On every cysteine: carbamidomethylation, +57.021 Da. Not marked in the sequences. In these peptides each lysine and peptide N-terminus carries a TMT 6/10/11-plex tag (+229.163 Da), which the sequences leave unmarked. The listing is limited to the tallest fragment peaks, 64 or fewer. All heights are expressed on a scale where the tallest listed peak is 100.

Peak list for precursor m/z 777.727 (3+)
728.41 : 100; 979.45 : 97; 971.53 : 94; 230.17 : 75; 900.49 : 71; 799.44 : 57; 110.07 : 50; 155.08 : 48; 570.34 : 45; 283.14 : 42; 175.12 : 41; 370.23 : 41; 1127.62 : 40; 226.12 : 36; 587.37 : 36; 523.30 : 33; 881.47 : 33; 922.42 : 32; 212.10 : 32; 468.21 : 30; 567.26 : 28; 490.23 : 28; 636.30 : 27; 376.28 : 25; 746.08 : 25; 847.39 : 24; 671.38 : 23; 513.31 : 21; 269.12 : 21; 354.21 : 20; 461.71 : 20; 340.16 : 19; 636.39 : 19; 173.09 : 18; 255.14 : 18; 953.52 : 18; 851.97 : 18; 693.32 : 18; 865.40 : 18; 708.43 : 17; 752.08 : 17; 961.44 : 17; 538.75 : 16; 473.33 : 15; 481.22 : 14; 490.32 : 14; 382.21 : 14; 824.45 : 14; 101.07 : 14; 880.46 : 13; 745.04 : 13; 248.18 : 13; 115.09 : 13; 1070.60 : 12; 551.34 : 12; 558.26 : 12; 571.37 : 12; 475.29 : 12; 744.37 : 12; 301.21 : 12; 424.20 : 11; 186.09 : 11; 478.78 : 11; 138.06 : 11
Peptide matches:
1) AS(+79.97)PAGTAGGPGAGVATAGTGPVAAR (prob. 0.99)
Bond coverage: 17 of 24
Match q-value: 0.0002
Source protein: Transcription initiation factor TFIID subunit 10 (Taf10, A6I7M8)
Residues: 43-67
Species: Rattus norvegicus
Residues whose order the peaks leave open: P3-A4, T6-A7, P10-A12, P21-A24
Matched peaks: 175.12 y1, 513.31 y5, 570.34 y6, 671.38 y7, 728.41 y8, 799.44 y9, 900.49 y10, 971.53 y11, 1070.60 y12, 1127.62 y13, 301.21 b1, 468.21 b2, 636.30 b4, 693.32 b5, 865.40 b7, 922.42 b8, 979.45 b9, 953.52 y11-H2O, 370.23 b2-H3PO4, 847.39 b7-H2O, 824.45 b8-H3PO4, 881.47 b9-H3PO4, 961.44 b9-H2O, 155.08 internal GP, 173.09 internal TA, 186.09 internal AGG, 212.10 internal GGP, 226.12 internal PAG, 269.12 internal GGPG, 283.14 internal AGGP, 382.21 internal PGAGV, 230.17 whole tag

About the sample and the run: The sample was prepared from Rattus norvegicus. The peptides come from proteins digested with trypsin. The instrument used was LTQ Orbitrap Elite.